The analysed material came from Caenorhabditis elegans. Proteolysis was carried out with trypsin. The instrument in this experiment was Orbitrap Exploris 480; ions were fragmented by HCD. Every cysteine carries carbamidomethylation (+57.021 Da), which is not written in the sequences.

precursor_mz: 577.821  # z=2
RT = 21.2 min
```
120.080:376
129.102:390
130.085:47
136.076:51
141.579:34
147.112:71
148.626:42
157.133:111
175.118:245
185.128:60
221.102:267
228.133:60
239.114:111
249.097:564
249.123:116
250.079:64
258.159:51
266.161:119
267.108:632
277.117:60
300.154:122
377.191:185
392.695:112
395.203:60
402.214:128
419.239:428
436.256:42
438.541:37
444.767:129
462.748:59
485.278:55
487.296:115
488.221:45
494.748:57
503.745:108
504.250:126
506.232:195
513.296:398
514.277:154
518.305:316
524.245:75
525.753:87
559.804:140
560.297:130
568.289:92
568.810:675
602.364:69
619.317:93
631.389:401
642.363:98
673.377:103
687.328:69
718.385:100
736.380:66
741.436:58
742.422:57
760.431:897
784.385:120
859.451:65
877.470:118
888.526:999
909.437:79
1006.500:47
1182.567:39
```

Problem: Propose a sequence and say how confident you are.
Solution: EHKEIVPFR
Probability: 0.99

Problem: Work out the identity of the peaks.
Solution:
Imm-F	120.080
y1	175.118
a2	239.114
b2-H2O	249.097
internal HK	266.161
b2	267.108
b3-H2O	377.191
b3	395.203
y3-NH3	402.214
y3	419.239
y7-NH3++	436.256
y7++	444.767
b4-H2O	506.232
y8++	513.296
y4	518.305
b4	524.245
p-H2O++	568.810
b5-H2O	619.317
y5	631.389
b6-H2O	718.385
y6-H2O	742.422
y6	760.431
y7	888.526